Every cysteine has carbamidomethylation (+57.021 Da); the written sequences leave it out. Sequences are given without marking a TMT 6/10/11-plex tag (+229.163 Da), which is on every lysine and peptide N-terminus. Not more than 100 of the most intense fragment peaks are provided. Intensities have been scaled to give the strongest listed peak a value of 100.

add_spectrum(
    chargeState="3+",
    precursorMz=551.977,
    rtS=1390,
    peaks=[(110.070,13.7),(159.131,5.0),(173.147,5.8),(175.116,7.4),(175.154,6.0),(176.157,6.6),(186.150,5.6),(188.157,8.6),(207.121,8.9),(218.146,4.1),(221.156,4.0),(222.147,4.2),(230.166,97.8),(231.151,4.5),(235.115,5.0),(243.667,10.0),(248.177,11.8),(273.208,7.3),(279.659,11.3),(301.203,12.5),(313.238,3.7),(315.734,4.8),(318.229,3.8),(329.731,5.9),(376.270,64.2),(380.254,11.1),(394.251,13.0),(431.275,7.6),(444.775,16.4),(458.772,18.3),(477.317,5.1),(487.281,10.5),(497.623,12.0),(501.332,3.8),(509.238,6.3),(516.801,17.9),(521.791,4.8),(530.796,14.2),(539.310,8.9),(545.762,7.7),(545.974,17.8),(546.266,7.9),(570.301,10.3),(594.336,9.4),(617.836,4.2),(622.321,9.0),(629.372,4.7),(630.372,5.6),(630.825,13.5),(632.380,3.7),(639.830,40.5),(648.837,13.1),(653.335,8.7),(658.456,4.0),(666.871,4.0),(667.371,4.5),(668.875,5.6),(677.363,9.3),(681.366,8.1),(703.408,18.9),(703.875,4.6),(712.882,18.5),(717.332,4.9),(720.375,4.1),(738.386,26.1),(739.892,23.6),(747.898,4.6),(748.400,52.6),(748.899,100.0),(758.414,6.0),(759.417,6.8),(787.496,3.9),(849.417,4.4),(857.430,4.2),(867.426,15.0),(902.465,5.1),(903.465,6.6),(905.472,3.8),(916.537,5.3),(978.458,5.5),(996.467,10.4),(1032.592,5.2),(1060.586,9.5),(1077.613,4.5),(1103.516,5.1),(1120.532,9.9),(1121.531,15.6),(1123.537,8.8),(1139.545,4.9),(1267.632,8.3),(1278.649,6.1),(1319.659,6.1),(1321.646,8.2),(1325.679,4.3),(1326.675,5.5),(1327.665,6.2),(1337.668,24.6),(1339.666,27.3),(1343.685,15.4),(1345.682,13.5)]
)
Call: AKEEGSW(+31.99)K
Assignment confidence: highly likely
Molecular formula: C65[13C]12H123N14[15N]3O22
Calculated monoisotopic mass: 1652.9342 Da
Intensity explained: 38%
Bonds covered: 7 of 7
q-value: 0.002
Taxon: Mus musculus
Neutral mass: 1652.909 Da
Order not shown by the fragments: none
Peak annotations:
cleaved tag	230.166
y1	376.270
b7++	639.830
y4	738.386
b4++	458.772
parent-H2O+++	545.974
y5	867.426
b6++	530.796
b7-H2O++	630.825
b3++	394.251
b1	301.203
b5++	487.281
y6	996.467
b6	1060.586
y2	594.336
y7++	677.363
y3	681.366
a1	273.208
b7	1278.649
b2++	329.731
y6-H2O	978.458
b4	916.537
a6	1032.592
b6-H2O++	521.791
y5-H2O	849.417
y4-H2O	720.375
b2	658.456
b3	787.496

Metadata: Material from Mus musculus was analysed. Sample conditions: run type: fraction series; material: striatum; mixed conditions: vehicle + L-dopa and sitagliptin + L-dopa; fraction: fraction 01. Digestion: trypsin. For these measurements the instrument was Orbitrap Exploris 240 and fragmentation was done by HCD.